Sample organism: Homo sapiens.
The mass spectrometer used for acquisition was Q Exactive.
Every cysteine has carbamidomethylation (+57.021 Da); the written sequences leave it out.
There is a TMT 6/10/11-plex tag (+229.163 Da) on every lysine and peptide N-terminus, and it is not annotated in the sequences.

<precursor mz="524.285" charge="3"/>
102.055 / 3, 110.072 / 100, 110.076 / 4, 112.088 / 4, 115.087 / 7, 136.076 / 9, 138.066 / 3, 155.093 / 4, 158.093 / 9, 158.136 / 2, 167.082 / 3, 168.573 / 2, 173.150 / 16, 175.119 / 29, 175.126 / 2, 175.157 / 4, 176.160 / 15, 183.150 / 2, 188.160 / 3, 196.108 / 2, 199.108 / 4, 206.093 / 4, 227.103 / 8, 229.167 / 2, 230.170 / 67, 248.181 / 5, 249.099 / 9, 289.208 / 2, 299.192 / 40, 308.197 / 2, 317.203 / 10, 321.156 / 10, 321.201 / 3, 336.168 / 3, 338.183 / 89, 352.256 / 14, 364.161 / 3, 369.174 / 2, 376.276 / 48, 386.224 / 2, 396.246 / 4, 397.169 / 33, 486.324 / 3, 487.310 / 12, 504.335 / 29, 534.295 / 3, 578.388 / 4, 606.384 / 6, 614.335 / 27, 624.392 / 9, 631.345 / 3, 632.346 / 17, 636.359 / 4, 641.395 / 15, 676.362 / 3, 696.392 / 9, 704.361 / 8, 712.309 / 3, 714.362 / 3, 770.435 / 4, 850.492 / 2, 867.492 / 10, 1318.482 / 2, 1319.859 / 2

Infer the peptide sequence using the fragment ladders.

Taking the precursor at m/z 524.285 with its charge of 3+, we get a neutral mass of 1569.833 Da.

In the y series, reading runs from the C-terminus and begins at water plus a proton (19.018):
y1 376.276: +357.258 = K(+229.16)
y2 504.335: +128.059 = Q
y3 641.395: +137.060 = H
y4 770.435: +129.040 = E
y5 867.492: +97.057 = P
Last y -> MH+ (whole peptide): 703.35 = an unread stretch

b series, N-terminal residue first, counted from a proton (1.007):
b1 397.169: +396.162 = S(+79.97) with the terminal +229.16
b? 704.361: +307.192 = an unread stretch

Combined: S[+79.9663]{307.192}PEHQK. These steps give only the mass of each gap.

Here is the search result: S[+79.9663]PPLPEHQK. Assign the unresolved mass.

307.192 Da is PPL, whose residues add up to 307.190.
The peptide's calculated mass is 1569.832 Da.

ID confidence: confident
Peak identities:
- 102.06: imm E
- 110.07: imm H
- 230.17: tag ion
- 308.20: internal-PPL
- 321.20: y_3++
- 364.16: internal-PEH
- 369.17: a_1+
- 376.28: y_1+
- 396.25: b_2-H3PO4+
- 397.17: b_1+
- 486.32: y_2-H2O+
- 487.31: y_2-NH3+
- 504.34: y_2+
- 534.30: internal-PPLPE
- 606.38: b_4-H3PO4+
- 641.40: y_3+
- 676.36: a_4+
- 704.36: b_4+
- 770.44: y_4+
- 867.49: y_5+